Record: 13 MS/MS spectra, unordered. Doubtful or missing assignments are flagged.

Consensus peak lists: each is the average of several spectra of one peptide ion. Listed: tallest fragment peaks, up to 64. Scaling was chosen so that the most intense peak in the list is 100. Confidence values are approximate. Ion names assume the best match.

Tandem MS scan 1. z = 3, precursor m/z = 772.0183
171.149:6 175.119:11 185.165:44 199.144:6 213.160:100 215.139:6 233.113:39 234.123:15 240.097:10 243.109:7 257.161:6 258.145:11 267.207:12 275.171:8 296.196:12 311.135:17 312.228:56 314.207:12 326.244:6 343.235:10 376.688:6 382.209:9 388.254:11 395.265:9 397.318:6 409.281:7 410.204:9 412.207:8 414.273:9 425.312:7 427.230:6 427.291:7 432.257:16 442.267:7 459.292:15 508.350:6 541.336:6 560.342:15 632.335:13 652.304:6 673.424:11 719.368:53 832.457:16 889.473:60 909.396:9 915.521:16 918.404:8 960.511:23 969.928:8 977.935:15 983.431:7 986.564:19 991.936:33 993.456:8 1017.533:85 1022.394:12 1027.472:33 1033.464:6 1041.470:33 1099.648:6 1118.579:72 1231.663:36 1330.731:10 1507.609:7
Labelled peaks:
mz,ion
233.113,y2
234.123,a2
909.396,b16-H2O 2+
918.404,b16 2+
983.431,b17-NH3 2+
991.936,b17 2+
1022.394,b8
1041.470,b18 2+
1507.609,b13
Suggested sequence: NFDNMREDEGLADRATFVVD
Match confidence: 90%
Explained intensity: 14%

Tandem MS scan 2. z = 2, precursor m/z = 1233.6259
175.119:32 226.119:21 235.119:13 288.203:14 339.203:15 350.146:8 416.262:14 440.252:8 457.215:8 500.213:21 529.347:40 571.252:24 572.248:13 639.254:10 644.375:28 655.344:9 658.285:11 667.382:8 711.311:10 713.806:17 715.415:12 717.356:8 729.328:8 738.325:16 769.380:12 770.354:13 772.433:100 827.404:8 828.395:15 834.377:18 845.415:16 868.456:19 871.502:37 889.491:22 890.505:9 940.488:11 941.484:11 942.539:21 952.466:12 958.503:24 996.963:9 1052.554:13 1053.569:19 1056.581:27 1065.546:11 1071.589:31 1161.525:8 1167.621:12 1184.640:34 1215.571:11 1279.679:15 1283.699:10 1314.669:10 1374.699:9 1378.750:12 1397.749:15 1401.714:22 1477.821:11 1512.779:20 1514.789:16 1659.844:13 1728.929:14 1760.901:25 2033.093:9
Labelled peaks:
mz,ion
175.119,y1
235.119,b2
350.146,b3
639.254,b6
738.325,b7
940.488,y8-H2O
941.484,y8-NH3
952.466,b9
958.503,y8
1053.569,y9-H2O
1065.546,b10
1071.589,y9
1314.669,y11
1401.714,y12
1514.789,y13
1728.929,y15
Suggested sequence: PHDTGMVTLISQDLSEFALHVR
Match confidence: 99%
Explained intensity: 24%

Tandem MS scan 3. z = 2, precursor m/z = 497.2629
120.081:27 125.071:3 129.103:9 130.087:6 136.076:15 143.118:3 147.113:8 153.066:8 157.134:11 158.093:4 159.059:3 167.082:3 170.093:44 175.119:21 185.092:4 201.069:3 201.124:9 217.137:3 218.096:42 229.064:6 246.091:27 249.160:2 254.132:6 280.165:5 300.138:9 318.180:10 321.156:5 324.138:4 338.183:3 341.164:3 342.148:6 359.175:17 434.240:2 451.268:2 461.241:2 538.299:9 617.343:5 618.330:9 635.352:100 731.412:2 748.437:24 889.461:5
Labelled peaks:
mz,ion
136.076,immonium Y
158.093,y1-NH3
167.082,internal-PS-H2O
175.119,y1
185.092,internal-PS
201.124,internal-SL
218.096,a2
229.064,b2-NH3
246.091,b2
318.180,y5 2+
321.156,y2-NH3
338.183,y2
341.164,b3-H2O
342.148,b3-NH3
359.175,b3
434.240,y3-NH3
451.268,y3
461.241,internal-PSLY
538.299,y4
617.343,y5-H2O
618.330,y5-NH3
635.352,y5
731.412,y6-NH3
748.437,y6
Suggested sequence: NMLPSLYR
Match confidence: 99%
Explained intensity: 67%

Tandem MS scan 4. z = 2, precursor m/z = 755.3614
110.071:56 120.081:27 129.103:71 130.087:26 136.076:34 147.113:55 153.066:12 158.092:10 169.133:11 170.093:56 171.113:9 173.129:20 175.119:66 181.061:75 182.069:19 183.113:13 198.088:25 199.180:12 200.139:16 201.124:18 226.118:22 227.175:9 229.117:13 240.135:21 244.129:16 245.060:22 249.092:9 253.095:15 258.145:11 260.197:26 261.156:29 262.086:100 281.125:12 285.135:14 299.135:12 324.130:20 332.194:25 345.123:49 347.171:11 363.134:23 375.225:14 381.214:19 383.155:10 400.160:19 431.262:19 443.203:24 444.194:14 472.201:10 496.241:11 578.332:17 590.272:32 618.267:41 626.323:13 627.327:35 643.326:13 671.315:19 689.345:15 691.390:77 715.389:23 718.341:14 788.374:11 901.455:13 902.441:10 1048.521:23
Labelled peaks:
mz,ion
110.071,immonium H
120.081,immonium F
129.103,y1-H2O
130.087,y1-NH3
147.113,y1
198.088,b2-CH4SO
244.129,y2-NH3
245.060,b2-NH3
261.156,y2
262.086,b2
299.135,b3-CH4SO
324.130,internal-ADH
332.194,y3
345.123,b3-H2O
363.134,b3
400.160,internal-DHF
431.262,y4
444.194,b4-H2O
578.332,y5
715.389,y6
901.455,y8
1048.521,y9
Suggested sequence: NM(ox)TVFADHFVANK
Match confidence: 99%
Explained intensity: 43%

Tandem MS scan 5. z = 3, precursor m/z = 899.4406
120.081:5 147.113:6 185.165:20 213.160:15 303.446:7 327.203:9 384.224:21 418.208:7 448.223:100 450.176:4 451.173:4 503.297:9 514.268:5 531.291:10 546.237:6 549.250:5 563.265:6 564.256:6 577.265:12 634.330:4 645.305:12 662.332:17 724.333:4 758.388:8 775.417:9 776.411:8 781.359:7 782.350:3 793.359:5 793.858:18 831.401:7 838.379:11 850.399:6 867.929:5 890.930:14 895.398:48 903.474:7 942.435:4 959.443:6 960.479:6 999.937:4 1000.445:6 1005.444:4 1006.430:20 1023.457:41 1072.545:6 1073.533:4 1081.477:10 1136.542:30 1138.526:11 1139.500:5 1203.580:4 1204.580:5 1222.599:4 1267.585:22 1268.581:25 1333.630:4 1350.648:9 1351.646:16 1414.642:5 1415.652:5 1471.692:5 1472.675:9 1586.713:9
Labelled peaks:
mz,ion
120.081,immonium F
147.113,y1
327.203,internal-VIN
384.224,y4-CH4SO
448.223,y4
577.265,y5
724.333,y6
781.359,y7
782.350,y7 iso1
831.401,y9-CH4SO
838.379,y8
895.398,y9
1005.444,y10-H2O
1006.430,y10-NH3
1023.457,y10
1072.545,y11-CH4SO
1073.533,y11-CH4SO iso1
1136.542,y11
Suggested sequence: NNTIFHRVINGFM(ox)IQGGGFEPGM(ox)K
Match confidence: 85%
Alternative assignments: other 15%
Explained intensity: 47%

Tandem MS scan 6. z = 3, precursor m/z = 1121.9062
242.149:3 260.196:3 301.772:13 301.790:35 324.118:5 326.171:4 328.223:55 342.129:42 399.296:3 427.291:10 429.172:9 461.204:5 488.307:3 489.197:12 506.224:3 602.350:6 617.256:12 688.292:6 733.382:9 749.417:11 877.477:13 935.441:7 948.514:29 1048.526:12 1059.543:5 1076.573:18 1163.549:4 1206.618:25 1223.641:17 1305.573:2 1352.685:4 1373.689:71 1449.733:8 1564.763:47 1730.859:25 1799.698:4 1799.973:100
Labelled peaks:
mz,ion
242.149,internal-QL
260.196,y2
324.118,internal-DPE-H2O
342.129,internal-DPE
488.307,y4
489.197,internal-DPEF
602.350,y5
749.417,y6
877.477,y7
948.514,y8
1059.543,y9-NH3
1076.573,y9
1206.618,y10-NH3
1223.641,y10
1352.685,y11
1449.733,y12
1564.763,y13
Suggested sequence: MPALRQLEEAFVSAQKDPEFQAQFNDLLK
Match confidence: 90%
Explained intensity: 39%

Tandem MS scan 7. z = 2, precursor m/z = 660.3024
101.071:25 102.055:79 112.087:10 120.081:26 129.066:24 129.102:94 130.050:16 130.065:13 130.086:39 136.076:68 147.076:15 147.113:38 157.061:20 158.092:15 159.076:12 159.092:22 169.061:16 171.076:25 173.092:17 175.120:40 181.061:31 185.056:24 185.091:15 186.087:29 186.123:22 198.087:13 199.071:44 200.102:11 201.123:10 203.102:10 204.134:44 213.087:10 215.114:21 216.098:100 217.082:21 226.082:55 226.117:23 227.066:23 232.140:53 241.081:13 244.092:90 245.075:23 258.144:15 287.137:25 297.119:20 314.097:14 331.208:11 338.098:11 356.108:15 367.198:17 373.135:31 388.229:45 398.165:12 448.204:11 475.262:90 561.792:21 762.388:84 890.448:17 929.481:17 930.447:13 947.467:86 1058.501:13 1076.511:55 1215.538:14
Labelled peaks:
mz,ion
101.071,immonium Q
102.055,immonium E
112.087,immonium R-NH3
158.092,y1-NH3
159.092,immonium W
175.120,y1
186.087,internal-GQ
215.114,y2-NH3
216.098,a2
226.082,b2-H2O
227.066,b2-NH3
232.140,y2
244.092,b2
287.137,internal-GQT
331.208,y3
356.108,b3-NH3
373.135,b3
388.229,y4
475.262,y5
762.388,y7
890.448,y8
930.447,y9-NH3
947.467,y9
1058.501,y10-H2O
1076.511,y10
Suggested sequence: NEEGQTWSGVGR
Match confidence: 99%
Explained intensity: 54%

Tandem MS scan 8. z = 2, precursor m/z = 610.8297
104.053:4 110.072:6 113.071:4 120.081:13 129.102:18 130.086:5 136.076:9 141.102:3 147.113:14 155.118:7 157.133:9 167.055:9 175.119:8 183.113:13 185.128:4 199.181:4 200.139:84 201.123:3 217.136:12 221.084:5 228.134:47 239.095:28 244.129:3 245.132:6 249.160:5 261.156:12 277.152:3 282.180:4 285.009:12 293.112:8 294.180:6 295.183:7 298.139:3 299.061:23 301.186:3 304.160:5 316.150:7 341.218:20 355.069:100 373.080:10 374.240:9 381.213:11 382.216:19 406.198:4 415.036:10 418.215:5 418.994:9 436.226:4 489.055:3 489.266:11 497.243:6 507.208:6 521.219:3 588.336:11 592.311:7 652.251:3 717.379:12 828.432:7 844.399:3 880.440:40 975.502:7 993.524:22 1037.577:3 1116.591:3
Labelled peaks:
mz,ion
129.102,y1-H2O
130.086,y1-NH3
136.076,immonium Y
147.113,y1
200.139,a2
228.134,b2
244.129,y2-NH3
249.160,internal-IY-CO
261.156,y2
277.152,internal-IY
293.112,internal-YE
341.218,b3
374.240,y3
406.198,internal-IYE
489.266,y4
507.208,internal-YEVD
588.336,y5
717.379,y6
880.440,y7
993.524,y8
Suggested sequence: NLIYEVDLNK
Match confidence: 99%
Explained intensity: 45%

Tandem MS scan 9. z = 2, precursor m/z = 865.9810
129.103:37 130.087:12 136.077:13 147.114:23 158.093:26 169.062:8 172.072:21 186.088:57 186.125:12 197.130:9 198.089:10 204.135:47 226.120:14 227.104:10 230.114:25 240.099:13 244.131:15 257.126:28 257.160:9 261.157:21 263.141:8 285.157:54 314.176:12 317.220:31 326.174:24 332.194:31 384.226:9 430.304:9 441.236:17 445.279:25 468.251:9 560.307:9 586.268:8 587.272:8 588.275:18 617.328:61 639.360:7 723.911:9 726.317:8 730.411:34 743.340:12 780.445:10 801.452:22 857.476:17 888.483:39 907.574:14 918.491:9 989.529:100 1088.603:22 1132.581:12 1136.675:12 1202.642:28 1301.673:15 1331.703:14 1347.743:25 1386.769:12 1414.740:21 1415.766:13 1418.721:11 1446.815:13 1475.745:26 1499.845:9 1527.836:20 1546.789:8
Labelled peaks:
mz,ion
129.103,y1-H2O
130.087,y1-NH3
136.077,immonium Y
147.114,y1
172.072,b2
186.125,y2-H2O
204.135,y2
257.160,a3
285.157,b3
317.220,y3
384.226,b4
430.304,y4
723.911,y15 2+
857.476,precursor-NH3 2+
1301.673,b14
1347.743,y14
1386.769,a15
1414.740,b15
1415.766,b15 iso1
1446.815,y15
1499.845,a16
1527.836,b16
Suggested sequence: NGLVSSVRGPGGGYLLGK
Match confidence: 90%
Explained intensity: 34%

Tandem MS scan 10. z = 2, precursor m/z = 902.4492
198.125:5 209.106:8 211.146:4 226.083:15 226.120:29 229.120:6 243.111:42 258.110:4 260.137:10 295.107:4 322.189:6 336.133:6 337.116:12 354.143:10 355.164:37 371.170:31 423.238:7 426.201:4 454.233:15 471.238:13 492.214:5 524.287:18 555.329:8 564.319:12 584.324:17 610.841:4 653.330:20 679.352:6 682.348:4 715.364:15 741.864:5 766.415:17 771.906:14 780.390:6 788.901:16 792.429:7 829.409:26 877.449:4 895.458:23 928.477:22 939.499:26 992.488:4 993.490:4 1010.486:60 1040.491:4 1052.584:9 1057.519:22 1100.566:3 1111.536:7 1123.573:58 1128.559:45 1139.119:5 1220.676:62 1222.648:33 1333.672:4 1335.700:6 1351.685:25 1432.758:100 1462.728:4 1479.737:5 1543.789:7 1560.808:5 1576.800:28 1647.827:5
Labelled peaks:
mz,ion
226.083,b2-H2O
354.143,b3-H2O
564.319,y4
610.841,y10 2+
679.352,y5
771.906,y13-H2O 2+
792.429,y6
939.499,y7
1052.584,y8
1220.676,y10
1335.700,y11
1432.758,y12
1543.789,y13-NH3
1560.808,y13
Suggested sequence: N(deam)QQPDPAIFLDFLER
Match confidence: 75%
Alternative assignments: NQQ(deam)PDPAIFLDFLER 20%
Too few site-determining ions to place the modification firmly.

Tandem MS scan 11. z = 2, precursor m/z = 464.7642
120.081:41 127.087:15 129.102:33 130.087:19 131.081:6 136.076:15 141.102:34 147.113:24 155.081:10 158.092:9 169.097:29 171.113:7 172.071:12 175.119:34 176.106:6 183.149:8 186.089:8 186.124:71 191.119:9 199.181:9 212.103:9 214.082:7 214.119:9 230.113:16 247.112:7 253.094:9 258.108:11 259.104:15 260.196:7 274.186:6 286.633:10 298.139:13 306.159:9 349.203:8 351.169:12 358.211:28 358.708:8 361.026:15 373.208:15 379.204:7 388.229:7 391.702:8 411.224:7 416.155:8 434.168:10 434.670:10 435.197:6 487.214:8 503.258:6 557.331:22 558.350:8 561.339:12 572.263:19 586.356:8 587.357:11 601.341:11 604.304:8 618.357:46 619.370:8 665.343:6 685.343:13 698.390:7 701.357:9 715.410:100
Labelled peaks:
mz,ion
158.092,y1-NH3
175.119,y1
186.124,a2
214.119,b2
274.186,y2
349.203,y7-H2O 2+
351.169,b4-NH3
358.211,y7 2+
358.708,y7 2+ iso1
561.339,y5
618.357,y6
619.370,y6 iso1
698.390,y7-NH3
715.410,y7
Suggested sequence: NVPGSSLVR
Match confidence: 99%
Explained intensity: 37%

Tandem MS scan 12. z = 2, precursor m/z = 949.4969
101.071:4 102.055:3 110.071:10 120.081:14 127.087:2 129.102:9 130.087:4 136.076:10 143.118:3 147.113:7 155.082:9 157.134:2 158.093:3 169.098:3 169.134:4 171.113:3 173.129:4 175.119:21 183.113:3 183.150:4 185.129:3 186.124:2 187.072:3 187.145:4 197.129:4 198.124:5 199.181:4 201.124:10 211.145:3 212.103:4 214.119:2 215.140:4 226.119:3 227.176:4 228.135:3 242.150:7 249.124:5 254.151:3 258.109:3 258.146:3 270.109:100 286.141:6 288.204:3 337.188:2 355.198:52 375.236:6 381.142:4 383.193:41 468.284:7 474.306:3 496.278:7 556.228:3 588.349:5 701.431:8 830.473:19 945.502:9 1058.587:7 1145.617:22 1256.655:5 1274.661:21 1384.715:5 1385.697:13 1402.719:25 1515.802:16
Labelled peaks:
mz,ion
101.071,immonium Q
102.055,immonium E
127.087,a2
155.082,b2
158.093,y1-NH3
173.129,internal-SL-CO
175.119,y1
183.113,internal-SL-H2O
186.124,internal-NV-CO
199.181,internal-II-CO
201.124,internal-SL
214.119,internal-NV
227.176,internal-II
228.135,internal-LN
242.150,internal-IQ
258.109,internal-QE
270.109,b3
286.141,internal-GDI
288.204,y2
355.198,a4
375.236,y3
383.193,b4
468.284,a5
474.306,y4
496.278,b5
588.349,y5
701.431,y6
830.473,y7
945.502,y8
1058.587,y9
1145.617,y10
1256.655,y11-H2O
1274.661,y11
1384.715,y12-H2O
1385.697,y12-NH3
1402.719,y12
1515.802,y13
Suggested sequence: PGDIIQESLDELNVSLR
Match confidence: 99%
Explained intensity: 79%

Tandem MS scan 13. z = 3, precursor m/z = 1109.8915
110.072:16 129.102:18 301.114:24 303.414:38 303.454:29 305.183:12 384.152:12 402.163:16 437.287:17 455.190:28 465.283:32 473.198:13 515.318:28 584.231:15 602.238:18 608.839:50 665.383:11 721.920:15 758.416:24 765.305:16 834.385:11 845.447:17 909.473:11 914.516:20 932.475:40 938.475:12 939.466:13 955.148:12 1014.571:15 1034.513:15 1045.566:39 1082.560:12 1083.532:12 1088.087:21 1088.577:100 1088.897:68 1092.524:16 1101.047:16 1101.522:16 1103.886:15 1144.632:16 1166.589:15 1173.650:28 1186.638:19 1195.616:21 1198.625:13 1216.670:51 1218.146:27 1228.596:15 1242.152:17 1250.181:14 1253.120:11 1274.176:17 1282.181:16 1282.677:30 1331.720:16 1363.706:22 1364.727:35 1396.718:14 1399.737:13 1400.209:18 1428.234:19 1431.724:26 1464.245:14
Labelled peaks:
mz,ion
129.102,y1-H2O
301.114,b3
305.183,y3
384.152,b4-H2O
402.163,b4
455.190,b5-H2O
473.198,b5
515.318,y5
584.231,b6-H2O
602.238,b6
608.839,y11 2+
665.383,y12 2+
721.920,y13 2+
765.305,b7
914.516,y17 2+
1014.571,y19 2+
1045.566,y9-NH3
1088.087,y20 2+
1103.886,precursor-H2O 3+
1144.632,y21 2+
1216.670,y11
1218.146,y22 2+
1250.181,y23-CH4SO 2+
1282.181,y23 2+
1282.677,y23 2+ iso1
1331.720,y24-CH4SO 2+
1363.706,y24 2+
1428.234,y25 2+
Suggested sequence: N(deam)GQTAEYQM(ox)IM(ox)TVNATVLIPGRDIYPISAK
Match confidence: 99%
Explained intensity: 42%

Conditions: Biological source: Escherichia coli. The technique used to fragment the peptides was HCD.